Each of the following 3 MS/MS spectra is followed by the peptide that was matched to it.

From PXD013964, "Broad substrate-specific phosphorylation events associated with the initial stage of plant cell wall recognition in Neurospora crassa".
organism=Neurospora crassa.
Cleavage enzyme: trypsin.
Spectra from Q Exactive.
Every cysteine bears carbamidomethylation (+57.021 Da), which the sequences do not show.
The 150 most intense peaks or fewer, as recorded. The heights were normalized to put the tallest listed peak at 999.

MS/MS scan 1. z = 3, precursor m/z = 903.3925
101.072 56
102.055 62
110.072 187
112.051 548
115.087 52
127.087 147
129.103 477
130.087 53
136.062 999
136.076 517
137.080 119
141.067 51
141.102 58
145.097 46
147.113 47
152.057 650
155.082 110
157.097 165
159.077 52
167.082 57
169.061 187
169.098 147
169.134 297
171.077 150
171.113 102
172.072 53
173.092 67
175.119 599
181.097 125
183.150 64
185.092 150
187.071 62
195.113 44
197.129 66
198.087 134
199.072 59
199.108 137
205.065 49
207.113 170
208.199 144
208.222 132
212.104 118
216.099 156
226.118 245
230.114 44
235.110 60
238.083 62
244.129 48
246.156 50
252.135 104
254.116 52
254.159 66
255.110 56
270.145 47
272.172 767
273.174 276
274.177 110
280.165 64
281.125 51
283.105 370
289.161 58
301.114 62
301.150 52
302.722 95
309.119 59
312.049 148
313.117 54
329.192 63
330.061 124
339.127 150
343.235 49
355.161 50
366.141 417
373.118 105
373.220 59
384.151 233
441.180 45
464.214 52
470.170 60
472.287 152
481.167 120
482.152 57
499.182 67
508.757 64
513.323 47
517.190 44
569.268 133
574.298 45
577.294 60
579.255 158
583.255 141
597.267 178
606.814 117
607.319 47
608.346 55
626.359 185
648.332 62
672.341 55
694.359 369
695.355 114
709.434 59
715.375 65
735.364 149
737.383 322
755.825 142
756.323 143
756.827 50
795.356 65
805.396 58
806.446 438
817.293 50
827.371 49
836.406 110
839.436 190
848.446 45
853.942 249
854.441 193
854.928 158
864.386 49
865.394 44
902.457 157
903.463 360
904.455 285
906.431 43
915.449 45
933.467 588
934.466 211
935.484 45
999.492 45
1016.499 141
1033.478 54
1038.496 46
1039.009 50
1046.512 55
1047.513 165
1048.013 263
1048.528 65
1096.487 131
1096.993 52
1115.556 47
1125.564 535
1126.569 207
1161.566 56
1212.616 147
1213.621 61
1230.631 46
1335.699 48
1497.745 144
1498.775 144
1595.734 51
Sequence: EGNTDPSSTSHPTSPVT[+79.9663]PTSASSLDR (0.90)
Peak annotations: y1 (175.119) | y5 (577.294) | y6 (648.332) | y7 (735.364) | y8 (836.406) | y9 (933.467) | y15 (1595.734) | y21^2+ (1096.487) | b2 (187.071) | b3 (301.114) | b5 (517.190) | y9-H2O (915.449) | y10-H3PO4 (1016.499) | y10-H3PO4^2+ (508.757) | y12-H3PO4 (1212.616) | y12-H3PO4^2+ (606.814) | y15-H3PO4 (1497.745) | y21-H3PO4^2+ (1047.513) | b2-H2O (169.061) | b3-H2O (283.105) | b4-H2O (384.151) | b5-H2O (499.182) | a1 (102.055) | a2 (159.077) | int PSSTSH (597.267) | Imm-H (110.072) | y12-H3PO4^2+ isotope (607.319) | y9 isotope (934.466) | y21-H3PO4^2+ isotope (1048.013) | y21^2+ isotope (1096.993) | y12-H3PO4 isotope (1213.621)

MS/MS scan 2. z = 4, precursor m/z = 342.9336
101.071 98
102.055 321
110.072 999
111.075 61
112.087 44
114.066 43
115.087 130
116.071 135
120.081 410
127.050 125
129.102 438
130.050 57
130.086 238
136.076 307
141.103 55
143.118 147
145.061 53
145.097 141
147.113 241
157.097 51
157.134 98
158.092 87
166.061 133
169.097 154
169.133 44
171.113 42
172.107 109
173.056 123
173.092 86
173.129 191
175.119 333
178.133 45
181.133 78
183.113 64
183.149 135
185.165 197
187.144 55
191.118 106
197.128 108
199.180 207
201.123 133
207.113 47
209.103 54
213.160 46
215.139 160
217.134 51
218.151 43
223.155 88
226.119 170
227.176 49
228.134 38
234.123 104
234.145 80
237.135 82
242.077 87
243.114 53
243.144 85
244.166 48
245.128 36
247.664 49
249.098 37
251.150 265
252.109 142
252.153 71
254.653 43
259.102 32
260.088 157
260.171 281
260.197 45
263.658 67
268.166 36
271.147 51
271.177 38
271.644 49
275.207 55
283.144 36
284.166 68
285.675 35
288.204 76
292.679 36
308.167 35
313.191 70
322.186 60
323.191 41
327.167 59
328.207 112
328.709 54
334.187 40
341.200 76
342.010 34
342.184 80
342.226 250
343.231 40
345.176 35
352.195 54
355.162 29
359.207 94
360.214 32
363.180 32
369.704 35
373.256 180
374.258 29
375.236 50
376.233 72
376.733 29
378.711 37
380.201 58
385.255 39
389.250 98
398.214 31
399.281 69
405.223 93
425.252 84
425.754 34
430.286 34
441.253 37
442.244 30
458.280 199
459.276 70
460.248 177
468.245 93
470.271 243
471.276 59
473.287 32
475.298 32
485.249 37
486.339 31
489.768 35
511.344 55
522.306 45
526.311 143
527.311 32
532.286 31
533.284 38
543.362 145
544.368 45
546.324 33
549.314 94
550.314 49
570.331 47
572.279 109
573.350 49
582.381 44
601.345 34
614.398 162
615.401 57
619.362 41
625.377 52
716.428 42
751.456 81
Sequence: GDSLEELVHNKK (0.99)
Peak annotations: y1 (147.113) | y2 (275.207) | y3 (389.250) | y4 (526.311) | y4^2+ (263.658) | y5 (625.377) | y5^2+ (313.191) | b2 (173.056) | b3 (260.088) | y1-H2O (129.102) | y1-NH3 (130.086) | y7-H2O^2+ (425.252) | y8-H2O^2+ (489.768) | b3-H2O (242.077) | b4-H2O (355.162) | a2 (145.061) | int HNK (380.201) | Imm-E (102.055) | Imm-H (110.072) | Imm-H isotope (111.075) | y7-H2O^2+ isotope (425.754) | y4 isotope (527.311)

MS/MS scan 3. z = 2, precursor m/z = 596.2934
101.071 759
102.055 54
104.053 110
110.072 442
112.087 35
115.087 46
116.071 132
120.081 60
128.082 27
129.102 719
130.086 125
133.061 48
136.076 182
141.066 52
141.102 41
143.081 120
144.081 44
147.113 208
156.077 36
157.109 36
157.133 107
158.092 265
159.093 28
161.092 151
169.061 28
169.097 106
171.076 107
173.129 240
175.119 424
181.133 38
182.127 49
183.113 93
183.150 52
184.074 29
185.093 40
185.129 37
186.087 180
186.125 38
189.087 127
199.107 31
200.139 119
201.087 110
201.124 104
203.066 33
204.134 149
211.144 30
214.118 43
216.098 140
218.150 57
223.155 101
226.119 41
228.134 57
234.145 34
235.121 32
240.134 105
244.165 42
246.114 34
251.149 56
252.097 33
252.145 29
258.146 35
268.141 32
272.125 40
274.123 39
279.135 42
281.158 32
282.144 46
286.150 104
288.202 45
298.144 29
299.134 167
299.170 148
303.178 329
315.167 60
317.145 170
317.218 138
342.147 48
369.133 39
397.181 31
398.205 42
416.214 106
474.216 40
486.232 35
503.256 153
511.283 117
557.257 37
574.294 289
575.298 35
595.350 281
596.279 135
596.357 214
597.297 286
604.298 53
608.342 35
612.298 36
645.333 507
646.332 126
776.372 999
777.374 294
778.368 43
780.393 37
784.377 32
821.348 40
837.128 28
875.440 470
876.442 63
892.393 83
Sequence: TSQVMAAAEQR (0.99)
Peak annotations: y1 (175.119) | y2 (303.178) | y4 (503.256) | y5 (574.294) | y6 (645.333) | y7 (776.372) | y8 (875.440) | b2 (189.087) | b3 (317.145) | b4 (416.214) | y1-H2O (157.109) | y1-NH3 (158.092) | y2-NH3 (286.150) | y4-NH3 (486.232) | y5-NH3^2+ (279.135) | b2-H2O (171.076) | b3-H2O (299.134) | b4-H2O (398.205) | a2 (161.092) | int AA-CO (115.087) | int AA (143.081) | int QV-CO (200.139) | int AE (201.087) | int AAA (214.118) | int SQ (216.098) | int QV (228.134) | int AAE (272.125) | int MAA (274.123) | int SQV (315.167) | Imm-Q (101.071) | Imm-E (102.055) | Imm-M (104.053) | Imm-R-NH3 (112.087) | y5 isotope (575.298) | y6 isotope (646.332) | y7 isotope (777.374) | y8 isotope (876.442)